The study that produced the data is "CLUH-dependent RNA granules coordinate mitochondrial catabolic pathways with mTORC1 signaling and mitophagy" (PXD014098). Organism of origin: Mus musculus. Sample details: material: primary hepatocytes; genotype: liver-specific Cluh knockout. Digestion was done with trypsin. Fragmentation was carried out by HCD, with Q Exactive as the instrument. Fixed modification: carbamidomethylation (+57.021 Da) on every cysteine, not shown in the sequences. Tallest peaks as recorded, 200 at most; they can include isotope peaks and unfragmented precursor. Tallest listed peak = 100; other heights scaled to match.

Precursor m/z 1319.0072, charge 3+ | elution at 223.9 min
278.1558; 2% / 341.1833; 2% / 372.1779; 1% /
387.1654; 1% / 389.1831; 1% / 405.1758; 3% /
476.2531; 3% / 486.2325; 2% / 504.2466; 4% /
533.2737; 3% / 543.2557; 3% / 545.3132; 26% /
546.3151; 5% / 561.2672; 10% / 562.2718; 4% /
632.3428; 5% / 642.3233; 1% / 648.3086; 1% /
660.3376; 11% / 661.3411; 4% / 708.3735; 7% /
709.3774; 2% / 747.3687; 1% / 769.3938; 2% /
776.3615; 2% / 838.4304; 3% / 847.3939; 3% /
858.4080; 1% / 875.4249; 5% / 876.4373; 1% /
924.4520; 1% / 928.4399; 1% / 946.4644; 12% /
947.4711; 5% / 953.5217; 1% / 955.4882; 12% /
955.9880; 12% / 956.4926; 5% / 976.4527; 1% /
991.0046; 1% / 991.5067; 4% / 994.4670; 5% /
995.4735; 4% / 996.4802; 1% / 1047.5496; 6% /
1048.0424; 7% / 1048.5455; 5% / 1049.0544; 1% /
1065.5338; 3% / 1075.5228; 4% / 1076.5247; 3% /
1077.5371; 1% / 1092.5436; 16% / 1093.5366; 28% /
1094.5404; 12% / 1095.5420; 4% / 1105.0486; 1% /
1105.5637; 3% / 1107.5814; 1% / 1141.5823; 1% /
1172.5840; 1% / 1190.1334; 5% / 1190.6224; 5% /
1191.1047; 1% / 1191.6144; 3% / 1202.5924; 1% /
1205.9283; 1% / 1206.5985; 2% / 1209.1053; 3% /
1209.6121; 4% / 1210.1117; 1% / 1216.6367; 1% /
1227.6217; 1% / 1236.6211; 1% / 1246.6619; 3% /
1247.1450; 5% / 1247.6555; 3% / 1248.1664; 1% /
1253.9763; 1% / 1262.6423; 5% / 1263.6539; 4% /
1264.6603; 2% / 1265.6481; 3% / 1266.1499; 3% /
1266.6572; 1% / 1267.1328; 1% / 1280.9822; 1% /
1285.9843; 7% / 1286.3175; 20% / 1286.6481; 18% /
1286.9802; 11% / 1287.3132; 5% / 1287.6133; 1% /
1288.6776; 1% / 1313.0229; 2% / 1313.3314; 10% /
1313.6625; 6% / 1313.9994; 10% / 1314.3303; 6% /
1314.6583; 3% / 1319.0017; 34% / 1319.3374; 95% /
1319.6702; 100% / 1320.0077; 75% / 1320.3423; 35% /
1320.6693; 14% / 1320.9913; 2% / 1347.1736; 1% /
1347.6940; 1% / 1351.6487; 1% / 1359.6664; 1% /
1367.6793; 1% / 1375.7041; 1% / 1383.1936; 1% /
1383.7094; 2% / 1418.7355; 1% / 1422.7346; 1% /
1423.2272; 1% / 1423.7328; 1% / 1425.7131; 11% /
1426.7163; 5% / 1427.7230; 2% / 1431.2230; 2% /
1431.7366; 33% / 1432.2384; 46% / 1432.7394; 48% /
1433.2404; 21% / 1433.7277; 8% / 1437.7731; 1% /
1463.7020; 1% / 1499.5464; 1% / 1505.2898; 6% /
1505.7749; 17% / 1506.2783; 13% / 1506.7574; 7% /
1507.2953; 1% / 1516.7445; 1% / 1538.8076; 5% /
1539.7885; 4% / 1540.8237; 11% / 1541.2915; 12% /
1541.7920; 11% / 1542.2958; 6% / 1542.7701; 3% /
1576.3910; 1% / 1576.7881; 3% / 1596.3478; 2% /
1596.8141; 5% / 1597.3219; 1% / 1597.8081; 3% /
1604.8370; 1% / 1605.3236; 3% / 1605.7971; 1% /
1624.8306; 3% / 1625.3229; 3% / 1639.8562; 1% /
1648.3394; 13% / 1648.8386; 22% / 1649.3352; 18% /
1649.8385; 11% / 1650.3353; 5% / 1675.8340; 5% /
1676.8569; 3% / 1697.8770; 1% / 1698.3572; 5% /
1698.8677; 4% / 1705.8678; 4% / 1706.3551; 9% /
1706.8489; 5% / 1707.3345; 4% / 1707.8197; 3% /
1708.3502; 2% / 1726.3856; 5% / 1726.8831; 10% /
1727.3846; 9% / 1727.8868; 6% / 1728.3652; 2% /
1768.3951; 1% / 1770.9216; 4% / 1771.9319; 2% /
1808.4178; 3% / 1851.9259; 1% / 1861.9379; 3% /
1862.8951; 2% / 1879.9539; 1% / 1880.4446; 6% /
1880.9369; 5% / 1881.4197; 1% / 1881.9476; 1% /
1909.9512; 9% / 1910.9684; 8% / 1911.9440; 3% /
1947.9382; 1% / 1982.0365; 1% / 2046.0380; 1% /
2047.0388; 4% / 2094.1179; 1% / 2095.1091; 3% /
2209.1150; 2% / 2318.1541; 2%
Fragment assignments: y2 = 278.1558 | b4 = 341.1833 | int. PHH = 372.1779 | int. PGSY = 405.1758 | a5 = 476.2531 | b5-H2O = 486.2325 | b5 = 504.2466 | a6 = 533.2737 | b6-H2O = 543.2557 | y5 = 545.3132 | y5 isotope = 546.3151 | b6 = 561.2672 | b6 isotope = 562.2718 | a7 = 632.3428 | b7-H2O = 642.3233 | b7 = 660.3376 | b7 isotope = 661.3411 | y6 = 708.3735 | y6 isotope = 709.3774 | b8 = 747.3687 | y15(2+) = 838.4304 | b9-NH3 = 858.4080 | b9 = 875.4249 | y8 = 924.4520 | b10 = 946.4644 | b10 isotope = 947.4711 | y17(2+) = 955.4882 | y17(2+) isotope = 955.9880 | y17(2+) 2nd isotope = 956.4926 | y18(2+) = 991.0046 | y19(2+) = 1047.5496 | y19(2+) isotope = 1048.0424 | y19(2+) 2nd isotope = 1048.5455 | y19(2+) 3rd isotope = 1049.0544 | a11 = 1065.5338 | b11-H2O = 1075.5228 | b11-H2O isotope = 1076.5247 | b11-H2O 2nd isotope = 1077.5371 | y10 = 1092.5436 | b11 = 1093.5366 | b11 isotope = 1094.5404 | b11 2nd isotope = 1095.5420 | y20(2+) = 1105.0486 | b12-H2O = 1172.5840 | b23(2+) = 1209.1053 | b23(2+) isotope = 1209.6121 | b23(2+) 2nd isotope = 1210.1117 | y23(2+) = 1246.6619 | y12 = 1262.6423 | y12 isotope = 1263.6539 | y12 2nd isotope = 1264.6603 | b24(2+) = 1265.6481 | b24(2+) isotope = 1266.1499 | b24(2+) 2nd isotope = 1266.6572 | y36(3+) = 1285.9843 | y36(3+) isotope = 1286.3175 | y36(3+) 2nd isotope = 1286.6481 | y36(3+) 3rd isotope = 1286.9802 | prec-NH3(3+) = 1313.3314 | prec-NH3(3+) isotope = 1313.6625 | prec-NH3(3+) 2nd isotope = 1313.9994 | prec-NH3(3+) 3rd isotope = 1314.3303 | prec(3+) = 1319.0017 | prec(3+) isotope = 1319.3374 | prec(3+) 2nd isotope = 1319.6702 | prec(3+) 3rd isotope = 1320.0077 | b25(2+) = 1347.1736 | b26(2+) = 1375.7041 | y26-H2O(2+) = 1422.7346 | y26-H2O(2+) isotope = 1423.2272 | y26-H2O(2+) 2nd isotope = 1423.7328 | y13 = 1425.7131 | y13 isotope = 1426.7163 | y13 2nd isotope = 1427.7230 | y26(2+) = 1431.7366 | y26(2+) isotope = 1432.2384 | y26(2+) 2nd isotope = 1432.7394 | y26(2+) 3rd isotope = 1433.2404 | b14 = 1463.7020 | y27(2+) = 1505.2898 | y14 = 1538.8076 | b15 = 1576.7881 | y29(2+) = 1604.8370 | y30(2+) = 1648.3394 | y30(2+) isotope = 1648.8386 | y30(2+) 2nd isotope = 1649.3352 | y30(2+) 3rd isotope = 1649.8385 | y15 = 1675.8340 | y31(2+) = 1697.8770 | b32(2+) = 1705.8678 | b32(2+) isotope = 1706.3551 | b32(2+) 2nd isotope = 1706.8489 | y32(2+) = 1726.3856 | y32(2+) isotope = 1726.8831 | y32(2+) 2nd isotope = 1727.3846 | y32(2+) 3rd isotope = 1727.8868 | b18 = 1861.9379 | y35(2+) = 1879.9539 | y35(2+) isotope = 1880.4446 | y35(2+) 2nd isotope = 1880.9369 | y17 = 1909.9512 | y17 isotope = 1910.9684 | b20 = 2046.0380 | y20 = 2209.1150
Candidate: VPGSYGVSQAFPCILGLDLAPHHIYGLPASEYPGLMK (99%)
PTMs: only the fixed ones
Calculated mass: 3953.9848 Da
Precursor mass error: +3.8 ppm
Intensity explained: 76%
Bond coverage: 26 of 36
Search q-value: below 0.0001
Protein: Peroxisomal sarcosine oxidase (Pipox, Q9D826)
Residues: 233-269